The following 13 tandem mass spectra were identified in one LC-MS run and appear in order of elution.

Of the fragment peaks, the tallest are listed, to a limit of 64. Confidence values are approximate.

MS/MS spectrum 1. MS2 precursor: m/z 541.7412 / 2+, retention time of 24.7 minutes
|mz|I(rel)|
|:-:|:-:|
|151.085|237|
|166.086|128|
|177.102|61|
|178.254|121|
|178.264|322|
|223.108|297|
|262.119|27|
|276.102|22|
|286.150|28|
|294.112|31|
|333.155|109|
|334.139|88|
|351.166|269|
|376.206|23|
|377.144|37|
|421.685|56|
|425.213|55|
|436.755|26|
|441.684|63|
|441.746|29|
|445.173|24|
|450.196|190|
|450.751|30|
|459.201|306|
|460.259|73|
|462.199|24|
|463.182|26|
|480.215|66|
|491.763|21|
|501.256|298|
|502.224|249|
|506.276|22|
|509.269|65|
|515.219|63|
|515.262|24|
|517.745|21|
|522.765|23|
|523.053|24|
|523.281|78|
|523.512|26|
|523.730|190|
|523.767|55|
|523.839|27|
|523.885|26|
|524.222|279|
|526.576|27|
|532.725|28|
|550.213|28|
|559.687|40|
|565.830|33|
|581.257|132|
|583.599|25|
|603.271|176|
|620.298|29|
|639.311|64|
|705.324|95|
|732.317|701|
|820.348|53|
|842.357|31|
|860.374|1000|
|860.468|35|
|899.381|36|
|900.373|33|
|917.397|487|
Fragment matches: 166.086 y_1 | 223.108 y_2 | 351.166 y_3 | 581.257 y_5 | 286.150 b_2 | 502.224 b_4 | 603.271 b_5 | 732.317 b_6 | 860.374 b_7 | 917.397 b_8 | 459.201 b_8²⁺ | 333.155 y_3-H2O | 334.139 y_3-NH3 | 462.199 y_4-H2O | 463.182 y_4-NH3 | 842.357 b_7-H2O | 421.685 b_7-H2O²⁺ | 899.381 b_8-H2O | 900.373 b_8-NH3 | 450.196 b_8-H2O²⁺
Call: RESETEQGF (secure)
Monoisotopic mass: 1081.4676 Da
Protein: Endoplasmic reticulum membrane sensor NFE2L1 (NFE2L1, Q14494)

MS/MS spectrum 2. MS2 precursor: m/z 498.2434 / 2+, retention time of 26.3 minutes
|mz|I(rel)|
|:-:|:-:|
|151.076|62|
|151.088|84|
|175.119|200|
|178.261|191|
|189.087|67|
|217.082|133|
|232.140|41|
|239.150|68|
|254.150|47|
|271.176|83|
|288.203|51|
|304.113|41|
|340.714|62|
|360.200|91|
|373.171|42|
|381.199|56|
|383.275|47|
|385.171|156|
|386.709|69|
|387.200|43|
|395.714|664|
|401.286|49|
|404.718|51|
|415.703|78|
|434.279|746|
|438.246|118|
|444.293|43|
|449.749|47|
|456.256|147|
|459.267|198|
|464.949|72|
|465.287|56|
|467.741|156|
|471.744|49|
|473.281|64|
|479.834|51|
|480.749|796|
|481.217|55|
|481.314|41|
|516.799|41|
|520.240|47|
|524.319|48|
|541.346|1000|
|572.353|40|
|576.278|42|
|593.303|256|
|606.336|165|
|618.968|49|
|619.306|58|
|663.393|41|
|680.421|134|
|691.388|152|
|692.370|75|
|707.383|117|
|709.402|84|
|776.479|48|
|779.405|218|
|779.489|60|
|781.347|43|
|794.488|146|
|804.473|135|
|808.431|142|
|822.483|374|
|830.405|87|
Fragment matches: 593.303 y_5 | 692.370 y_6 | 779.405 y_7 | 217.082 b_2 | 304.113 b_3 | 830.405 b_8 | 415.703 b_8²⁺ | 576.278 y_5-NH3 | 381.199 y_7-H2O²⁺ | 385.171 b_4-H2O | 189.087 a_2
Call: SESVGKNQF (probable)
Monoisotopic mass: 994.4720 Da
Protein: Histone-lysine N-methyltransferase ASH1L (ASH1L, Q9NR48)
Likely interfering peptide: EAVRPGVLR (2+), giving 175.119 y_1 | 288.203 y_2 | 444.293 y_4 | 456.256 b_4 | 541.346 y_5 | 709.402 b_7 | 822.483 b_8

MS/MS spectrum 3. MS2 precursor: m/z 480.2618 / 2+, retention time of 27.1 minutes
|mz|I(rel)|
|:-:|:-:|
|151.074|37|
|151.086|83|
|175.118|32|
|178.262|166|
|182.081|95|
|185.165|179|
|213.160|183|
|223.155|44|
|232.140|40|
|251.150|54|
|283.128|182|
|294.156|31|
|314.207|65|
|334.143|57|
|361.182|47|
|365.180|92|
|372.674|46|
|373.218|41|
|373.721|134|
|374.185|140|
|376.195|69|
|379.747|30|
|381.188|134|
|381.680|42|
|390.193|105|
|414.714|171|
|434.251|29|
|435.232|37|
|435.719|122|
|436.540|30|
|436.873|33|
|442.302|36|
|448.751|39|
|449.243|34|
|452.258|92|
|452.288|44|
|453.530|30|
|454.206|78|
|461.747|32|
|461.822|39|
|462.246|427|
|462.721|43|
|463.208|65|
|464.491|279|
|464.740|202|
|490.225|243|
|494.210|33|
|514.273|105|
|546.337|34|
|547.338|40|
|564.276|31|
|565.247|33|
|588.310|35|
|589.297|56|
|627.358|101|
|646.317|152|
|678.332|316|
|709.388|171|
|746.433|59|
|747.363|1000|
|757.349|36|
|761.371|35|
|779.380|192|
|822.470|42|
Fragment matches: 175.118 y_1 | 232.140 y_2 | 361.182 y_3 | 490.225 y_4 | 589.297 y_5 | 646.317 y_6 | 747.363 y_7 | 374.185 y_7²⁺ | 213.160 b_2 | 314.207 b_3 | 365.180 y_7-H2O²⁺ | 414.714 y_8-H2O²⁺ | 452.288 b_5-H2O | 185.165 a_2
Call: IVTGVEEGR (secure)
Monoisotopic mass: 958.5084 Da

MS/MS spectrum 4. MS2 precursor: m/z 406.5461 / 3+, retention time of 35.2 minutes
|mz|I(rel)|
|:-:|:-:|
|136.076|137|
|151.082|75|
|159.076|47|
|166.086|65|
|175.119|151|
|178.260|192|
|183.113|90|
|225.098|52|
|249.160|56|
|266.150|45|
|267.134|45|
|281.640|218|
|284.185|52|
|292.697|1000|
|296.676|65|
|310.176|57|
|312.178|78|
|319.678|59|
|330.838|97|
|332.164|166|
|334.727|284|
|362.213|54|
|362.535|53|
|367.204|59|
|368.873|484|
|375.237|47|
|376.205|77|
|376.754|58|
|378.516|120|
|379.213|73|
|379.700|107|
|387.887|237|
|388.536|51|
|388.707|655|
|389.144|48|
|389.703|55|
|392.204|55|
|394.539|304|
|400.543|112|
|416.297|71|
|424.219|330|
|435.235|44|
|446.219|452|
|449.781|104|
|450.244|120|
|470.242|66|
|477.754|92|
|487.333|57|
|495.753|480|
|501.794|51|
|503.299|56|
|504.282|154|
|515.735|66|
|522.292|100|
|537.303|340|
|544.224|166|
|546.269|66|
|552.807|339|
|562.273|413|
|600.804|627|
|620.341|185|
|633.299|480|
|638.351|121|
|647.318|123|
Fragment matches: 175.119 y_1 | 312.178 y_2 | 562.273 y_4 | 281.640 y_4²⁺ | 332.164 y_5²⁺ | 388.707 y_6²⁺ | 446.219 y_7²⁺ | 495.753 y_8²⁺ | 330.838 y_8³⁺ | 379.700 y_6-H2O²⁺ | 310.176 b_3-NH3 | 424.219 b_4-H2O | 537.303 b_5-H2O | 638.351 b_6-H2O | 400.543 precursor-H2O³⁺ | 136.076 Imm-Y
Call: QVVDLTYSHR (secure)
Monoisotopic mass: 1216.6200 Da
Protein: E3 ubiquitin-protein ligase HECTD3 (HECTD3, Q5T447)

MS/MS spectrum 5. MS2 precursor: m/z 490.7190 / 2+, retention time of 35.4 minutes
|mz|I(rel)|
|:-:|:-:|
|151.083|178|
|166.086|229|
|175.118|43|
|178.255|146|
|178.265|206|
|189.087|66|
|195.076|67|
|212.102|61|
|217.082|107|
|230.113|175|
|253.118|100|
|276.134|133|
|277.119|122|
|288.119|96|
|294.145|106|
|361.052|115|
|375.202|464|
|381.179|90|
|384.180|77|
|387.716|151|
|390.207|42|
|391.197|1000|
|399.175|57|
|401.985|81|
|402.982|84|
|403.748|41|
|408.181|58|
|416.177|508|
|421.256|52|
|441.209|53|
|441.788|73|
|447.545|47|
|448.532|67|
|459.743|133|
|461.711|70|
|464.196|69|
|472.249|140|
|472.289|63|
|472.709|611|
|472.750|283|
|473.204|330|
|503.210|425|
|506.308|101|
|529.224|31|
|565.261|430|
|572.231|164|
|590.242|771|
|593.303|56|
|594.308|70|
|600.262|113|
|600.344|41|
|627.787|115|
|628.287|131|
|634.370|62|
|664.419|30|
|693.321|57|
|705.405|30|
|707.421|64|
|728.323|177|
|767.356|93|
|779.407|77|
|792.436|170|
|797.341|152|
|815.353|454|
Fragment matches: 166.086 y_1 | 294.145 y_2 | 391.197 y_3 | 565.261 y_5 | 693.321 y_6 | 217.082 b_2 | 288.119 b_3 | 416.177 b_4 | 503.210 b_5 | 590.242 b_6 | 815.353 b_8 | 276.134 y_2-H2O | 277.119 y_2-NH3 | 572.231 b_6-H2O | 797.341 b_8-H2O | 189.087 a_2
Call: SEAQSSPQF (secure)
Monoisotopic mass: 979.4247 Da
Protein: E3 ubiquitin-protein ligase RNF213 (RNF213, Q63HN8)

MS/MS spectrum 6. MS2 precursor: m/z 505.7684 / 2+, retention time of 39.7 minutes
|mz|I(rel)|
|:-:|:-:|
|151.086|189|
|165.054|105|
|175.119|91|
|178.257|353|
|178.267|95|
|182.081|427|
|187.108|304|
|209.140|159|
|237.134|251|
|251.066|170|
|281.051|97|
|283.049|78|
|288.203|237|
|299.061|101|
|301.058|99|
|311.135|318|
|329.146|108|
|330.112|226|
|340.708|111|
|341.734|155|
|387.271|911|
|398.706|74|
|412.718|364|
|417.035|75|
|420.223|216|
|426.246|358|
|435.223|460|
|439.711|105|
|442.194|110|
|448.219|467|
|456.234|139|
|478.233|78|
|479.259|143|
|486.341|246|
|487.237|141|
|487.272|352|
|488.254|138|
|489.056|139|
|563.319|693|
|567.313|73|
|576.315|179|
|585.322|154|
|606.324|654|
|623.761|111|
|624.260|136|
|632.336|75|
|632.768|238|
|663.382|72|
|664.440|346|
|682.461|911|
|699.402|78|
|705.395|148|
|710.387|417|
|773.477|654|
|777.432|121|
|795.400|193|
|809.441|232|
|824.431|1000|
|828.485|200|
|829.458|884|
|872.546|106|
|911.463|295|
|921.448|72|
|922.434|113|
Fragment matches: 182.081 y_1 | 435.223 y_4 | 563.319 y_5 | 710.387 y_6 | 824.431 y_7 | 412.718 y_7²⁺ | 911.463 y_8 | 456.234 y_8²⁺ | 187.108 b_2 | 448.219 b_4 | 576.315 b_5 | 829.458 b_8 | 420.223 a_4
Call: VSNFKPGVY (secure)
Monoisotopic mass: 1009.5233 Da
Protein: Transcription elongation factor SPT4 (SUPT4H1, P63272)

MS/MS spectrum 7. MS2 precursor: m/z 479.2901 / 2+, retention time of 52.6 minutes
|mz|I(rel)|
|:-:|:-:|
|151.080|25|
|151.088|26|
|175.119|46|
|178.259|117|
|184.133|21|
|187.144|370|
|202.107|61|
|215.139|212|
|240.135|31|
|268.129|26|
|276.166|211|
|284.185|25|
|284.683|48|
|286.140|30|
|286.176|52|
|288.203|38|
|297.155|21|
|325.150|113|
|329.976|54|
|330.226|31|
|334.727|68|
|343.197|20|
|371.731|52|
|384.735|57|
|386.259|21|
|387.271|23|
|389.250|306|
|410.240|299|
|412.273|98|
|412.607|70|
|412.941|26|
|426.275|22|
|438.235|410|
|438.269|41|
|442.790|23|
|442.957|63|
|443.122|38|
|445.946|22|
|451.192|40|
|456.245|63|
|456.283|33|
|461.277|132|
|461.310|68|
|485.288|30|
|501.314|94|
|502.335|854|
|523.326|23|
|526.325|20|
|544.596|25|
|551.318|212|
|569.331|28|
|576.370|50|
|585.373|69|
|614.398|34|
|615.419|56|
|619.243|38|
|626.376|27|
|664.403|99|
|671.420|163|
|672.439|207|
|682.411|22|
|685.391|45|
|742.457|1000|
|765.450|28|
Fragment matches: 175.119 y_1 | 276.166 y_2 | 389.250 y_3 | 502.335 y_4 | 615.419 y_5 | 672.439 y_6 | 386.259 y_7²⁺ | 286.140 b_3 | 456.245 b_5 | 569.331 b_6 | 682.411 b_7 | 268.129 b_3-H2O | 325.150 b_4-H2O | 438.235 b_5-H2O | 551.318 b_6-H2O | 664.403 b_7-H2O | 765.450 b_8-H2O
Call: EGVGILLTR (secure)
Monoisotopic mass: 956.5655 Da
Protein: Mitochondrial import inner membrane translocase subunit Tim17-B (TIMM17B, O60830)
Likely interfering peptide: TIAGLNVLR (2+), giving 215.139 b_2 | 286.176 b_3 | 288.203 y_2 | 343.197 b_4 | 387.271 y_3 | 456.283 b_5 | 501.314 y_4 | 614.398 y_5 | 671.420 y_6 | 742.457 y_7

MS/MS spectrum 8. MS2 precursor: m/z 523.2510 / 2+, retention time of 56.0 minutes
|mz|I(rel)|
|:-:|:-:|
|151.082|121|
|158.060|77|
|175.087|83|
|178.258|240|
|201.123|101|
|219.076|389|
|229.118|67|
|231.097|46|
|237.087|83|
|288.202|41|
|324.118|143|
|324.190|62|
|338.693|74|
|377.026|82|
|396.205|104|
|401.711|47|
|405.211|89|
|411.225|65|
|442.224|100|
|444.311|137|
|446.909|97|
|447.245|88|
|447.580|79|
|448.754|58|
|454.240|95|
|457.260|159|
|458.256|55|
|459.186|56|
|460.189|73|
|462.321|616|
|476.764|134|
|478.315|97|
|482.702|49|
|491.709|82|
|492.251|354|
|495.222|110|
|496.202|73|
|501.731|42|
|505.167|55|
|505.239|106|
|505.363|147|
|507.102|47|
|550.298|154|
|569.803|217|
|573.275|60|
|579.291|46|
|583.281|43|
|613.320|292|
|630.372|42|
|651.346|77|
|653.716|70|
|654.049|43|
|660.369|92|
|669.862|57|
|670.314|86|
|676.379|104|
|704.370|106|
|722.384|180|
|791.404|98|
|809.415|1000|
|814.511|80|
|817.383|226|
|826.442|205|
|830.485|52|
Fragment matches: 583.281 y_5 | 670.314 y_6 | 817.383 y_7 | 229.118 b_2 | 201.123 a_2
Call: DIFSSYTGR (probable)
Monoisotopic mass: 1044.4876 Da
Protein: Multiple PDZ domain protein (MPDZ, O75970)

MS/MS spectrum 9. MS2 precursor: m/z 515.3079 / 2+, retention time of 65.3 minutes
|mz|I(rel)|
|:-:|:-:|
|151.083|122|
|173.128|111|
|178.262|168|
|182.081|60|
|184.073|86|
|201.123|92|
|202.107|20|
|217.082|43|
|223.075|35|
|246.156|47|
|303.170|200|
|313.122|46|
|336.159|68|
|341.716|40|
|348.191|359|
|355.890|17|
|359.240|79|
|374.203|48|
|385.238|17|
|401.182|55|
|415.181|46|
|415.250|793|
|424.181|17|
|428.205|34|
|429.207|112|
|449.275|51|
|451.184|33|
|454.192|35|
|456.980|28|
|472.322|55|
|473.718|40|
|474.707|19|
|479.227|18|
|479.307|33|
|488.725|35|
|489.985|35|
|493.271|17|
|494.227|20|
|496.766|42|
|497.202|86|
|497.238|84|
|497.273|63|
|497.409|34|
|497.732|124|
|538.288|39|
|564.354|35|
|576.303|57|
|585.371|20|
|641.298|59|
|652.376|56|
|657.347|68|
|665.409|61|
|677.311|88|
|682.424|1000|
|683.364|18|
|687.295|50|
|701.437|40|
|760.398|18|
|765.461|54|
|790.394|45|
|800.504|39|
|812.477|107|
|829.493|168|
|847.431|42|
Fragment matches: 585.371 y_5 | 682.424 y_6 | 341.716 y_6²⁺ | 829.493 y_7 | 415.250 y_7²⁺ | 201.123 b_2 | 348.191 b_3 | 173.128 a_2
Call: SLFPSPILR (probable)
Monoisotopic mass: 1028.6019 Da
Protein: Phospholipid-transporting ATPase VD (ATP10D, Q9P241)

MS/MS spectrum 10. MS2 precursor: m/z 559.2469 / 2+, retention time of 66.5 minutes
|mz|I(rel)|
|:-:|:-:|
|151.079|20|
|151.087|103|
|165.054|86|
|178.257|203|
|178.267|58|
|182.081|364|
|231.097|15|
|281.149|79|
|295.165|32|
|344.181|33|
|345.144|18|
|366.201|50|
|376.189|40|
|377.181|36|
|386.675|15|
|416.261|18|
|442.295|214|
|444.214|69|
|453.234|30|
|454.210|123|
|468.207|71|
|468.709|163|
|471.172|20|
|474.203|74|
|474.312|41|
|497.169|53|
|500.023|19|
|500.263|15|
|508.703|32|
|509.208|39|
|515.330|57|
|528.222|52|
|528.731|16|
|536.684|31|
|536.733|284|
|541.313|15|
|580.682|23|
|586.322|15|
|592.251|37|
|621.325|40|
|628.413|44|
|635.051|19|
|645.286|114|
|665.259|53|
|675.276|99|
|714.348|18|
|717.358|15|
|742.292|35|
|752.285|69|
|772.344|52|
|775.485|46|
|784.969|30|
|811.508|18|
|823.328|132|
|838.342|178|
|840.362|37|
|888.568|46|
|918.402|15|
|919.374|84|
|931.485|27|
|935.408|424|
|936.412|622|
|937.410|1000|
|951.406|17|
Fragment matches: 182.081 y_1 | 295.165 y_2 | 366.201 y_3 | 453.234 y_4 | 621.325 y_6 | 497.169 b_4 | 665.259 b_6 | 752.285 b_7 | 823.328 b_8 | 936.412 b_9 | 918.402 b_9-H2O
Call: SFM[+15.9949]DPASALY (secure)
Monoisotopic mass: 1116.4798 Da
Protein: Proteasome subunit beta type-4 (PSMB4, P28070)
Likely interfering peptide: FYYSGGYVY (2+), giving 281.149 y_2 | 444.214 y_3 | 474.203 b_3 | 645.286 y_6 | 675.276 b_6 | 838.342 b_7 | 937.410 b_8

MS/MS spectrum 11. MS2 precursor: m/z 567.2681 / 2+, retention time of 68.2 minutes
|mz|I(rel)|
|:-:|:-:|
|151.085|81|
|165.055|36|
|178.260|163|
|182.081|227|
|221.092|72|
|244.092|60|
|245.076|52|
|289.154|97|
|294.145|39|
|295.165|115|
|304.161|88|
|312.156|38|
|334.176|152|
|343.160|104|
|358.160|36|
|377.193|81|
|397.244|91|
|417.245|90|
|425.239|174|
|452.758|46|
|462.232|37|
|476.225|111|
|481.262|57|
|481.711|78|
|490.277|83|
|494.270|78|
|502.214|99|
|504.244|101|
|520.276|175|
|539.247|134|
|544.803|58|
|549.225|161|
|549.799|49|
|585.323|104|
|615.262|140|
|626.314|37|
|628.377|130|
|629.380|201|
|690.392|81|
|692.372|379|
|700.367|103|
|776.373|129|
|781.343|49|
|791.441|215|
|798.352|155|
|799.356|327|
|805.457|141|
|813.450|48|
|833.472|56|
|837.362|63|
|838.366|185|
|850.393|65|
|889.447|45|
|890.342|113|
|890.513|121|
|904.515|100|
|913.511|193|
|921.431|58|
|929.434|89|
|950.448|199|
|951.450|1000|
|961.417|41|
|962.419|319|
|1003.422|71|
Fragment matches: 776.373 y_6 | 889.447 y_7 | 245.076 b_2 | 358.160 b_3 | 929.434 b_8
Call: DEIFLHSSW (probable)
Monoisotopic mass: 1132.5189 Da
Protein: Inactive cytidine monophosphate-N-acetylneuraminic acid hydroxylase (CMAHP, Q9Y471)

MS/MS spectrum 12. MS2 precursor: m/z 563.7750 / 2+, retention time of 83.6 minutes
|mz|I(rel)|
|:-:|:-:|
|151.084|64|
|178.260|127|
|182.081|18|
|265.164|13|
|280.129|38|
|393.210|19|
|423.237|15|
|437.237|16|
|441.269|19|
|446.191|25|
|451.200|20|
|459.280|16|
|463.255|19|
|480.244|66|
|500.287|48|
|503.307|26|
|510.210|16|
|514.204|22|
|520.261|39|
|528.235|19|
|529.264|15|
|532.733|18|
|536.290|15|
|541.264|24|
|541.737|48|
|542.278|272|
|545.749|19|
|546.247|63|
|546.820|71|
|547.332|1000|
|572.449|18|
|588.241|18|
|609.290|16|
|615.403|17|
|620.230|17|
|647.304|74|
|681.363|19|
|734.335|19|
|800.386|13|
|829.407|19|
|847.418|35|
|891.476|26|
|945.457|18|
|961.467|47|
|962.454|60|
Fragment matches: 280.129 y_2 | 393.210 y_3 | 480.244 y_4 | 609.290 y_5 | 647.304 b_5 | 734.335 b_6 | 847.418 b_7 | 961.467 b_8 | 829.407 b_7-H2O
Call: QEFLESLNF (probable)
Monoisotopic mass: 1125.5342 Da
Protein: Unconventional myosin-X (MYO10, Q9HD67)

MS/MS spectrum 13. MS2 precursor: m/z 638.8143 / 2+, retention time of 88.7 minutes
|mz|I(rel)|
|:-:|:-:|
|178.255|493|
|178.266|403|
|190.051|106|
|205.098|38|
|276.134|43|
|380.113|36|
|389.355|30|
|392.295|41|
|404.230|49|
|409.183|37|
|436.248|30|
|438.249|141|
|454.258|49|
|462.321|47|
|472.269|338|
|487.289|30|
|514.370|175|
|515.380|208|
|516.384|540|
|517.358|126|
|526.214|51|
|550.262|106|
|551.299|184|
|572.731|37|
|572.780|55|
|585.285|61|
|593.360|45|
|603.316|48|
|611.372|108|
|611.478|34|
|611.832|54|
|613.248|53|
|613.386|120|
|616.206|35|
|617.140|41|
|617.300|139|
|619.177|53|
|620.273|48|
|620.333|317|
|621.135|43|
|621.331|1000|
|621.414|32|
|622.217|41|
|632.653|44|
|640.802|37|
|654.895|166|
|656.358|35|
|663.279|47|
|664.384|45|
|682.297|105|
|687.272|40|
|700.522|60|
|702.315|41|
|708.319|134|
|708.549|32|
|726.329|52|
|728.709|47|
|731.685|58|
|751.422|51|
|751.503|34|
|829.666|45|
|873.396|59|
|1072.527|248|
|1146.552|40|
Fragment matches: 205.098 y_1 | 276.134 y_2 | 404.230 y_3 | 551.299 y_4 | 664.384 y_5 | 751.422 y_6 | 526.214 b_5 | 613.248 b_6 | 726.329 b_7 | 873.396 b_8 | 1072.527 b_10 | 708.319 b_7-H2O
Call: [-17.0265]-QEVDASIFKAW (probable)
Monoisotopic mass: 1275.6136 Da
Protein: Interferon regulatory factor 8 (IRF8, Q02556)

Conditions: The sample material stems from Homo sapiens. Experimental condition: material: brain tumor tissue; clinical group: medulloblastoma; extract: HLA class I immunoprecipitation (W6/32). The peptides under study were measured in the absence of a protease digestion step. The instrument in this experiment was Orbitrap Fusion Lumos; ions were fragmented by CID.